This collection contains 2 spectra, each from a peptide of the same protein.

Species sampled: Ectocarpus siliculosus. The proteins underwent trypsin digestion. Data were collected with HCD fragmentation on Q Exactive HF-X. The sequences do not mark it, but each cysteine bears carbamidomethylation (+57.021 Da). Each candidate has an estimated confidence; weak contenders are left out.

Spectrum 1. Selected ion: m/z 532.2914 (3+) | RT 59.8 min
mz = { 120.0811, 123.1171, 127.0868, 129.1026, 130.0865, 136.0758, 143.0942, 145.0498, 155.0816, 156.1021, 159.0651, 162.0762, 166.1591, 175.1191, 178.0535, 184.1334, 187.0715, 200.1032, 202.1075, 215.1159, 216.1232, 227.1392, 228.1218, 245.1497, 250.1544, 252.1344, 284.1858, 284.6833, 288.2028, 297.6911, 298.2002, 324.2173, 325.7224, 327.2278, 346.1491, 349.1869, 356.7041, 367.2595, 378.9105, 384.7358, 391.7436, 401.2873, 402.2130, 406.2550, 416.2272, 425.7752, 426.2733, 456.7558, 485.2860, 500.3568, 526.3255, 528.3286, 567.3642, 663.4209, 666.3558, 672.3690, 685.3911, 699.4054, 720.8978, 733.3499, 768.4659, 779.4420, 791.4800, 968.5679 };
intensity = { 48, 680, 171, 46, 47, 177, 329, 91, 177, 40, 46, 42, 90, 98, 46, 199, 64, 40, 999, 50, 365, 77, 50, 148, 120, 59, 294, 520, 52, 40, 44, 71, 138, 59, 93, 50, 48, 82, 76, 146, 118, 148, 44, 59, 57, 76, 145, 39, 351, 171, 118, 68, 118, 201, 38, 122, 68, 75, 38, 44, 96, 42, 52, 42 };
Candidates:
  GPPPPTGEAQYVILR | confident
Annotation: 127.0868: a2, 136.0758: immonium Y, 155.0816: b2, 175.1191: y1, 252.1344: b3, 288.2028: y2, 349.1869: b4, 401.2873: y3, 500.3568: y4, 663.4209: y5, 672.3690: y12(2+), 720.8978: y13(2+), 733.3499: b8, 791.4800: y6

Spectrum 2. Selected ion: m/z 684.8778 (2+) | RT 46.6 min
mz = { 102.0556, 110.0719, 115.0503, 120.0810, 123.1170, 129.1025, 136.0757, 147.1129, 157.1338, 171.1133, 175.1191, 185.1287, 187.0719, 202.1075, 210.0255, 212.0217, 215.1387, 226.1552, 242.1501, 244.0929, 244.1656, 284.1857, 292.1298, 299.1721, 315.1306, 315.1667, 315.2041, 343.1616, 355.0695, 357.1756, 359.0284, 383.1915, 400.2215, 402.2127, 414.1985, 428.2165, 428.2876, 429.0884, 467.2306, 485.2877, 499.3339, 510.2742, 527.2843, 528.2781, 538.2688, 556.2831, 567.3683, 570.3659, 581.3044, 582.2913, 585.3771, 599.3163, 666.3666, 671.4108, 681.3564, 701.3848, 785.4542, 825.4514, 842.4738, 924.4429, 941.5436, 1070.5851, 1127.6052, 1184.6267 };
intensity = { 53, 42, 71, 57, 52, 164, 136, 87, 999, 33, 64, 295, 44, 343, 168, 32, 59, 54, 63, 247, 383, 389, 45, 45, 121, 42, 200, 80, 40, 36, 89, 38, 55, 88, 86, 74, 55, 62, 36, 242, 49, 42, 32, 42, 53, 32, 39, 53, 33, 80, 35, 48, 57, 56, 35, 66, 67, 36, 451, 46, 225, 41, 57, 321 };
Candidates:
  AIGGEVGNTAALAPK | confident
Annotation: 102.0556: immonium E, 115.0503: internal GG, 129.1025: y1-18, 147.1129: y1, 157.1338: a2, 171.1133: internal IG, 185.1287: b2, 187.0719: internal GE, 226.1552: y2-18, 242.1501: b3, 244.0929: internal GGE, 244.1656: y2, 299.1721: b4, 315.2041: y3, 343.1616: internal GGEV, 357.1756: internal IGGE, 400.2215: a5, 428.2165: b5, 428.2876: y4, 527.2843: b6, 570.3659: y6, 671.4108: y7, 785.4542: y8, 825.4514: y9-17, 842.4738: y9, 924.4429: b11-17, 941.5436: y10, 1070.5851: y11, 1127.6052: y12, 1184.6267: y13

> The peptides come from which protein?
60S ribosomal protein L12 (Esi_0194_0014, D7FPM0).

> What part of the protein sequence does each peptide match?
GPPPPTGEAQYVILR (2-16), AIGGEVGNTAALAPK (17-31).

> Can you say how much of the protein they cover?
Coverage 18% (30/165 residues).